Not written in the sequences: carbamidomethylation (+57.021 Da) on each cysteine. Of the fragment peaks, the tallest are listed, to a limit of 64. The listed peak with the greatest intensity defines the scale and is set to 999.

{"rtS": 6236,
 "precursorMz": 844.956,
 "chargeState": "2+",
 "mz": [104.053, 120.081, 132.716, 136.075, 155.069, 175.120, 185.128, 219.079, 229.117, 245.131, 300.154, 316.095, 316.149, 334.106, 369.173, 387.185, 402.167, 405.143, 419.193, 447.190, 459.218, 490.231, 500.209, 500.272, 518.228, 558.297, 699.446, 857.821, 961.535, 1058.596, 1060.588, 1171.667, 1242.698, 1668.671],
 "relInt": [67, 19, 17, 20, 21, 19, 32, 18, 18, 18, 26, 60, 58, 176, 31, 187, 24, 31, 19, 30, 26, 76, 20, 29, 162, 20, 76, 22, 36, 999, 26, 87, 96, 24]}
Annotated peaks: y1 (175.12), y7 (699.45), y9 (961.54), y10 (1058.60), y11 (1171.67), y12 (1242.70), b2 (219.08), b3 (334.11), b4 (447.19), b5 (518.23), b3-H2O (316.10), b5-H2O (500.21), a4 (419.19), a5 (490.23), internal LA (185.13), internal DL (229.12), internal DLA (300.15), internal SDL (316.15), internal SDLA (387.19), internal PFDV (459.22), immonium M (104.05), immonium F (120.08)
Peptide matches:
- MSDLAIPFDVVVAGVR | 99%
Mods: none; Bond coverage: 8 of 15; Neutral mass: 1687.897 Da; Stretches of unproven order: M1-S2, F8-D9, V10-V15

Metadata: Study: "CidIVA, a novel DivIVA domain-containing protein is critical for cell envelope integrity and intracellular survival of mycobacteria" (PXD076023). Sample conditions: organism: Mycobacterium smegmatis; material: cell lysate immunoprecipitate; treatment: anti-FLAG pull-down; time: 12 h growth. The protein sample was treated with trypsin for digestion. The measurements used orbitrap as the mass spectrometer and HCD for fragmentation.